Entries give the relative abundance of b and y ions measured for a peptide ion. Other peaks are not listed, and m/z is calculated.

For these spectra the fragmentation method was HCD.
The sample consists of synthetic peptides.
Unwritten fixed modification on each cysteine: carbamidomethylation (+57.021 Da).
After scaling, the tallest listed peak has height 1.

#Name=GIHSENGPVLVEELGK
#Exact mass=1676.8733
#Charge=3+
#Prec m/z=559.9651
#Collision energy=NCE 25
m/z	relative abundance	label
147.1128	0.049	y1
171.1128	0.072	b2
204.1343	0.105	y2
308.1717	0.027	b3
317.2183	0.065	y3
337.6896	0.129	y6 2+
348.1590	0.030	b7 2+
394.2316	0.228	y7 2+
396.6854	0.398	b8 2+
446.2196	0.241	b9 2+
492.2922	0.295	y9 2+
502.7616	0.250	b10 2+
520.8030	0.033	y10 2+
524.2463	0.034	b5
552.2958	0.078	b11 2+
575.3035	0.605	y5
616.8171	0.021	b12 2+
638.2892	0.058	b6
674.3719	1.000	y6
681.3384	0.059	b13 2+
695.3107	0.421	b7
754.3912	0.032	y14 2+
787.4560	0.772	y7
886.5244	0.170	y8
891.4319	0.487	b9
983.5771	0.024	y9
1004.5160	0.122	b10
//

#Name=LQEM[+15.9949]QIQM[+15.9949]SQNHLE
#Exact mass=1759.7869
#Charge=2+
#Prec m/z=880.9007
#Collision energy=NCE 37
m/z	relative abundance	label
242.1499	1.000	b2
261.1445	0.032	y2
371.1925	0.512	b3
398.2034	0.615	y3
512.2463	0.295	y4
518.2279	0.226	b4
622.2904	0.073	y10 2+
640.3049	0.117	y5
646.2865	0.169	b5
727.3369	0.560	y6
759.3705	0.026	b6
874.3723	0.317	y7
1002.4309	0.226	y8
1034.4645	0.103	b8
1115.5150	0.219	y9
1243.5736	0.031	y10
//